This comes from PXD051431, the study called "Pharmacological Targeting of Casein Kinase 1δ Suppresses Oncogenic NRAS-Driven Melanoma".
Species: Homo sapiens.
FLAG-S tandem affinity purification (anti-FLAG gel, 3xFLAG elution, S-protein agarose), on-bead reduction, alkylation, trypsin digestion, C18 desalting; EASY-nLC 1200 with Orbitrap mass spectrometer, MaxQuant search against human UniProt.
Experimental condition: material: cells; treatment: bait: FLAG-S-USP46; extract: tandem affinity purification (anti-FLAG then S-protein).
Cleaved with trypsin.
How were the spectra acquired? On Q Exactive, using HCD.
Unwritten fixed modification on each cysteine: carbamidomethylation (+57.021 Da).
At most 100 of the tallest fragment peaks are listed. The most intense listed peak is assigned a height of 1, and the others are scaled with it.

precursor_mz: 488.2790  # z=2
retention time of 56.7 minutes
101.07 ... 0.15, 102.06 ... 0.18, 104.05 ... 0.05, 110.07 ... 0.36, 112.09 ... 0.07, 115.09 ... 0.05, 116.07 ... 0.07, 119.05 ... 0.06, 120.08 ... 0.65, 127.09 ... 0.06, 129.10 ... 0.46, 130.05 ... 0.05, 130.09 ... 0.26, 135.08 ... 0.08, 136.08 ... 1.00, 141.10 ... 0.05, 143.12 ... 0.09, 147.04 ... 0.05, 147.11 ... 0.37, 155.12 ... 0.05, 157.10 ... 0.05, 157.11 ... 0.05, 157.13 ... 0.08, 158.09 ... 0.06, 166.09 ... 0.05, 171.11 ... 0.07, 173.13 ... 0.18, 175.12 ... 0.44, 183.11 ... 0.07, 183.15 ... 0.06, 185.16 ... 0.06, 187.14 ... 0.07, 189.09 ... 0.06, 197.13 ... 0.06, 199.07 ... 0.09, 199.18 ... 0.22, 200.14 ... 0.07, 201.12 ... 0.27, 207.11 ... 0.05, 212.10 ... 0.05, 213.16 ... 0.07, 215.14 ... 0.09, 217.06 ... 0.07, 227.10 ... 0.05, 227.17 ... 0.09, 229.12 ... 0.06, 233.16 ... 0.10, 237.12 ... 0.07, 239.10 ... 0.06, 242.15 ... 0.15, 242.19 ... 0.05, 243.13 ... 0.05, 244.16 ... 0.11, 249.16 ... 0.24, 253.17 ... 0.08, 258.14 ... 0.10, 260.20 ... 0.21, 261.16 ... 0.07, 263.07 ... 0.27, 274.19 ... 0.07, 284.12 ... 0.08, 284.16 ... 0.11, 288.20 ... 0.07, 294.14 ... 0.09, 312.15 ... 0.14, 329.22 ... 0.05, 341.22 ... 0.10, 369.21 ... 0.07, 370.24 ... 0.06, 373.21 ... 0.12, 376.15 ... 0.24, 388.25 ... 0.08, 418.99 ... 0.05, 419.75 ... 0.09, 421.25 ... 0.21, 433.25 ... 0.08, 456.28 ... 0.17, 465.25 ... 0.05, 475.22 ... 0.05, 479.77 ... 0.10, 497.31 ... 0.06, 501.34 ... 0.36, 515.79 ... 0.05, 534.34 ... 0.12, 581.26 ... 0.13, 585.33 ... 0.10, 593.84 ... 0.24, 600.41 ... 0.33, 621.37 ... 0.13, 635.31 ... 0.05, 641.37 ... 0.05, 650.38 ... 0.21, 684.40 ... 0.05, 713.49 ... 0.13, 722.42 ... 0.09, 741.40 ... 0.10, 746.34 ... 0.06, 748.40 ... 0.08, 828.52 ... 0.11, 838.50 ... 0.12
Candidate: M[Oxidation]DLVLQLK (prob. 99%)
Theoretical neutral mass: 974.5471 Da
Precursor error: -3.7 ppm
Intensity explained: 29%
Bond coverage: 7 of 7
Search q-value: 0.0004
Measured neutral mass: 974.543 Da
Matched peaks:
y1+: 147.11
y2+: 260.20
y3+: 388.25
y4+: 501.34
y5+: 600.41
y6+: 713.49
y7+: 828.52
b2+: 263.07
b3+: 376.15
b4+: 475.22
y1-H2O+: 129.10
y1-NH3+: 130.09
y2-H2O+: 242.19
y3-H2O+: 370.24
b2-CH4SO+: 199.07
b3-CH4SO+: 312.15
prec-CH4SO++: 456.28
prec-NH3++: 479.77
VLQ internal: 341.22
Q immonium: 101.07
M immonium: 104.05
Another precursor seems to contribute: YLRPPNTSLFVR, charge 3, m/z 488.28; its peaks: y1+ 175.12, y2+ 274.19, y3+ 421.25, b3+ 433.25, y4+ 534.34, y5+ 621.37, y6+ 722.42, b6+ 741.40